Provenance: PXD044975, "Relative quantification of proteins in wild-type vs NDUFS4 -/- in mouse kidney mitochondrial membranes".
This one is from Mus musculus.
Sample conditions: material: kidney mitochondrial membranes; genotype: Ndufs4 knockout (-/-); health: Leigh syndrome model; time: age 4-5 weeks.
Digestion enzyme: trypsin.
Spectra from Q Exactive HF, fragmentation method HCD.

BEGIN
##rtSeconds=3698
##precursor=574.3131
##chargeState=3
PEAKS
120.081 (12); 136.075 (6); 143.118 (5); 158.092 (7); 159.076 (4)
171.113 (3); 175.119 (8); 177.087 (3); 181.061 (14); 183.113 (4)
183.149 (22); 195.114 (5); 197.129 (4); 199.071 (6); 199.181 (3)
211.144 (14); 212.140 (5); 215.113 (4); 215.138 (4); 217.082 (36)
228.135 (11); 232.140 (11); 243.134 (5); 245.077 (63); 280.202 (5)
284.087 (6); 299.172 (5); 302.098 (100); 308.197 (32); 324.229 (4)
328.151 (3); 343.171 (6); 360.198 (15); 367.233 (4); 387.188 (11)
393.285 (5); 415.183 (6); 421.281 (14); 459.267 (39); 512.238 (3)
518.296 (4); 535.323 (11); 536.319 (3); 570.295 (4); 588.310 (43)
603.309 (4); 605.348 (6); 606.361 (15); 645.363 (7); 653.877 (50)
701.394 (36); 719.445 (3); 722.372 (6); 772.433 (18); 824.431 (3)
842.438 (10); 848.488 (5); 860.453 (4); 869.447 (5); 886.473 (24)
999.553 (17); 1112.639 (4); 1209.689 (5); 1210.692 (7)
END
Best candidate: DEGLPPILNALEVQGR (prob. 99%)
Chemical formula: C75H125N21O25
Monoisotopic mass: 1719.9155 Da
Intensity explained: 86%
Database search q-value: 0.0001
Protein: ATP synthase F(1) complex catalytic subunit beta, mitochondrial (Atp5f1b, P56480)
Protein positions: 76-91
Organism: Mus musculus
Measured neutral mass: 1719.917 Da
Stretches of unproven order: D1-E2
Peaks accounted for:
* 175.119 = y1
* 232.140 = y2
* 360.198 = y3
* 459.267 = y4
* 588.310 = y5
* 701.394 = y6
* 772.433 = y7
* 886.473 = y8
* 999.553 = y9
* 1112.639 = y10
* 1209.689 = y11
* 605.348 = y11(2+)
* 653.877 = y12(2+)
* 245.077 = b2
* 302.098 = b3
* 415.183 = b4
* 512.238 = b5
* 722.372 = b7
* 158.092 = y1-NH3
* 215.113 = y2-NH3
* 343.171 = y3-NH3
* 570.295 = y5-H2O
* 869.447 = y8-NH3
* 645.363 = y12-NH3(2+)
* 284.087 = b3-H2O
* 217.082 = a2
* 387.188 = a4
* 143.118 = int(GL-CO)
* 171.113 = int(GL)
* 183.149 = int(LP-CO)
* 195.114 = int(PP)
* 211.144 = int(LP)
* 215.138 = int(LE-CO)
* 228.135 = int(LN)
* 243.134 = int(LE)
* 299.172 = int(LNA)
* 308.197 = int(LPP)
* 324.229 = int(PIL)
* 421.281 = int(LPPI)
* 535.323 = int(PPILN)
* 606.361 = int(PPILNA)
* 1210.692 = y11 M+1